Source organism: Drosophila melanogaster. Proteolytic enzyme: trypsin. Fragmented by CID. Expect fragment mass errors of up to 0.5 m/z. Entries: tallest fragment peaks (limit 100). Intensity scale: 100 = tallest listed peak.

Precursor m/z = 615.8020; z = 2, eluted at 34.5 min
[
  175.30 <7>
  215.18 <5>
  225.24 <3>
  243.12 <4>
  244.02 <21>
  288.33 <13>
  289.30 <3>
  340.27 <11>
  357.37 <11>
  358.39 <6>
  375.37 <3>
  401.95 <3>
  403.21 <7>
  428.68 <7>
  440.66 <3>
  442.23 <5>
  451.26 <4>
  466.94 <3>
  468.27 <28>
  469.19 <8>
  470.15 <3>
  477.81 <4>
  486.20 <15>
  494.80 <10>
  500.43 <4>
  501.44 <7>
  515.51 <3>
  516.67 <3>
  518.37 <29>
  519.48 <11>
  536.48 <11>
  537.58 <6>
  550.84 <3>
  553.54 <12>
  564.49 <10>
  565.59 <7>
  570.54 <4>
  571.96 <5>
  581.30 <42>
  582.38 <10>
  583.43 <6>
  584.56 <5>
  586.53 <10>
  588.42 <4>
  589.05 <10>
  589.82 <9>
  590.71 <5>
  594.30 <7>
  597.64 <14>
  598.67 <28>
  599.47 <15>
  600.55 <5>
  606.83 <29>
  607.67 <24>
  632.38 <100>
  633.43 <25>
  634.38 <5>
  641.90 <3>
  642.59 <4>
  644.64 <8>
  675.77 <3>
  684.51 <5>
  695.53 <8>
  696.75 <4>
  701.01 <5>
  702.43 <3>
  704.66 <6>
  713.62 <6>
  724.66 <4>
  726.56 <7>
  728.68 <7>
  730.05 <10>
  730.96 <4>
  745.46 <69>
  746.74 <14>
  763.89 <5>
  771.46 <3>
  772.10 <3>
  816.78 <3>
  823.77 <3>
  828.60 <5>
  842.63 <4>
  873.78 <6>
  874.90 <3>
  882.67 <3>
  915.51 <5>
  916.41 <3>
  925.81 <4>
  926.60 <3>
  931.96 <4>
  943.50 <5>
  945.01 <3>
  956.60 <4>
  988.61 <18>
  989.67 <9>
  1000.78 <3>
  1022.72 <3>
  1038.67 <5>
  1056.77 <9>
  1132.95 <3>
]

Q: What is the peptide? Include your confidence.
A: EIDQLNDDIR
Estimated probability: 0.99

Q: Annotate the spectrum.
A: 175.30 = y1; 288.33 = y2; 518.37 = y4; 632.38 = y5; 745.46 = y6; 988.61 = y8; 494.80 = y8 2+; 486.20 = b4; 828.60 = b7; 943.50 = b8; 500.43 = y4-H2O; 225.24 = b2-H2O; 340.27 = b3-H2O; 468.27 = b4-H2O; 581.30 = b5-H2O; 695.53 = b6-H2O; 1038.67 = b9-H2O; 215.18 = a2; 915.51 = a8; 606.83 = prec-H2O 2+; 519.48 = y4 13C; 633.43 = y5 13C; 989.67 = y8 13C

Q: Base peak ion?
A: For m/z 632.38, the assignment is y5: the last 5 residues (NDDIR), charge 1+.